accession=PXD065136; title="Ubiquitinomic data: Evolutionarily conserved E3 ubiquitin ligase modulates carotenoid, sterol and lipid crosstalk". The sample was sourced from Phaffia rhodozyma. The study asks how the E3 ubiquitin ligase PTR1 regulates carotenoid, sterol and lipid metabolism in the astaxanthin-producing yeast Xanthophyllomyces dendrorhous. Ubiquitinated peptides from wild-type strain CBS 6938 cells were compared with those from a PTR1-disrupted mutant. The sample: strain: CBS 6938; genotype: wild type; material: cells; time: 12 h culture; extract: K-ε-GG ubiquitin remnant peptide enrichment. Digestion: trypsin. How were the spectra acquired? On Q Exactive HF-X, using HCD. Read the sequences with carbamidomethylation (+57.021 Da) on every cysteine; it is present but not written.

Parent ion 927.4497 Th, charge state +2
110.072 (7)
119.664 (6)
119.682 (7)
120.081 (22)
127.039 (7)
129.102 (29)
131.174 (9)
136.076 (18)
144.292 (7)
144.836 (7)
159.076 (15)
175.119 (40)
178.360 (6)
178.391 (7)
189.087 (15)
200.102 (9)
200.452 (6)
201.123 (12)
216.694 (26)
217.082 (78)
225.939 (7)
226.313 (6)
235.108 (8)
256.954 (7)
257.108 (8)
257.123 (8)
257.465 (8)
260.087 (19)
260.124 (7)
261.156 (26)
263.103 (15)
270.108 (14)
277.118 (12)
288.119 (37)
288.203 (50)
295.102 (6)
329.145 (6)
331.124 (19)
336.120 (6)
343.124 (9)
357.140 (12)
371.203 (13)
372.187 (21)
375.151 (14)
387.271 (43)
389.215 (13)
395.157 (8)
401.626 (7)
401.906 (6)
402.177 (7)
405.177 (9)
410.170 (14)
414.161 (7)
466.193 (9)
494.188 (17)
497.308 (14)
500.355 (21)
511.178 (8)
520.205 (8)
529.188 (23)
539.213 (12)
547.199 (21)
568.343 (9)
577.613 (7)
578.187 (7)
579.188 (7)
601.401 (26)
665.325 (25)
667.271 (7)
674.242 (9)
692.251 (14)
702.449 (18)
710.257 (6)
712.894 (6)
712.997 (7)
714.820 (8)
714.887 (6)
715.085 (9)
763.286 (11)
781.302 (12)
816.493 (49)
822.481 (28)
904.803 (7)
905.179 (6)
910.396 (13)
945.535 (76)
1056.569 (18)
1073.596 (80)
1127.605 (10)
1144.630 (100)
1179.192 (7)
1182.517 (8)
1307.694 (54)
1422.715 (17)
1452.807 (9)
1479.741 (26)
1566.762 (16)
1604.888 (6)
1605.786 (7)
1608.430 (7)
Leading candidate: TDASGDYAQENTTLVLR
Certainty: high, 99%
Modifications: none
Molecular formula: C77H124N22O31
Matched intensity: 62%
Backbone bonds with an ion: 15 of 16
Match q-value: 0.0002
Protein match: Uncharacterized conserved protein (A0A0F7SPU2)
Position in protein: 112-128
Organism: Phaffia rhodozyma
Observed mass: 1852.885 Da
Order not shown by the fragments: T1-D2
Assignments: 175.119 = y1 | 288.203 = y2 | 387.271 = y3 | 500.355 = y4 | 601.401 = y5 | 702.449 = y6 | 816.493 = y7 | 945.535 = y8 | 1073.596 = y9 | 1144.630 = y10 | 1307.694 = y11 | 1422.715 = y12 | 1479.741 = y13 | 1566.762 = y14 | 217.082 = b2 | 288.119 = b3 | 375.151 = b4 | 547.199 = b6 | 710.257 = b7 | 781.302 = b8 | 1056.569 = y9-NH3 | 1127.605 = y10-NH3 | 270.108 = b3-H2O | 357.140 = b4-H2O | 414.161 = b5-H2O | 529.188 = b6-H2O | 692.251 = b7-H2O | 763.286 = b8-H2O | 189.087 = a2 | 260.124 = a3 | 159.076 = int. AS | 200.102 = int. AQ | 235.108 = int. YA | 260.087 = int. SGD | 329.145 = int. AQE | 331.124 = int. DASG | 336.120 = int. GDY | 136.076 = Y immonium